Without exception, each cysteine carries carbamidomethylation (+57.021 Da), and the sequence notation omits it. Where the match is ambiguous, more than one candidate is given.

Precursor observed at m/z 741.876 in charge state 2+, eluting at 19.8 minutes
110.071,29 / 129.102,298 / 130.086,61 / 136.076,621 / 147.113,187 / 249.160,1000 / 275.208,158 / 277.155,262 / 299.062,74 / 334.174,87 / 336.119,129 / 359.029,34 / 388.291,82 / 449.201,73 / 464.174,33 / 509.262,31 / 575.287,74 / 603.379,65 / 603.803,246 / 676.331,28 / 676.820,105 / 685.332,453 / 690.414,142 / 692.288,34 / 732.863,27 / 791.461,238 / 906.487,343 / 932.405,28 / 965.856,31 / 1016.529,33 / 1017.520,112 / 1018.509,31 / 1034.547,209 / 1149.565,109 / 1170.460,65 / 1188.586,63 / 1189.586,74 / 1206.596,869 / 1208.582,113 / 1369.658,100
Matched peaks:
ion	m/z
y(1)+	147.113
y(2)+	275.208
y(3)+	388.291
y(5)+	603.379
y(6)+	690.414
y(7)+	791.461
y(8)+	906.487
y(9)+	1034.547
y(10)+	1149.565
y(10)++	575.287
y(11)+	1206.596
y(11)++	603.803
y(12)+	1369.658
y(12)++	685.332
b(2)+	277.155
b(3)+	334.174
b(4)+	449.201
b(6)+	692.288
y(1)-H2O+	129.102
y(1)-NH3+	130.086
y(9)-H2O+	1016.529
y(9)-NH3+	1017.520
y(9)-NH3++	509.262
y(11)-H2O+	1188.586
y(12)-H2O++	676.331
y(12)-NH3++	676.820
a(2)+	249.160
p-H2O++	732.863
int YGN[+0.9840]	336.119
int YGN[+0.9840]Q	464.174
Imm-Y	136.076
y(11)-H2O+ iso1	1189.586
Peptide call: IYGN[+0.9840]QDTSSQLKK
Probability correct: 99%
Elemental formula: C63H103N17O24; Explained intensity: 94%; Taxon: Homo sapiens; Neutral mass: 1481.737 Da

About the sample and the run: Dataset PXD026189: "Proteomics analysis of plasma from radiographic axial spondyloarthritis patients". The biological material was derived from Homo sapiens. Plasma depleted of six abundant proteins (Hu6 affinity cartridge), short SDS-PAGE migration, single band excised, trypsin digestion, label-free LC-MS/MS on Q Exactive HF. Conditions of this sample: material: depleted plasma; treatment: adalimumab; clinical group: axial spondyloarthritis, non-responder. The digest was prepared with trypsin. Analysis was carried out on Q Exactive HF.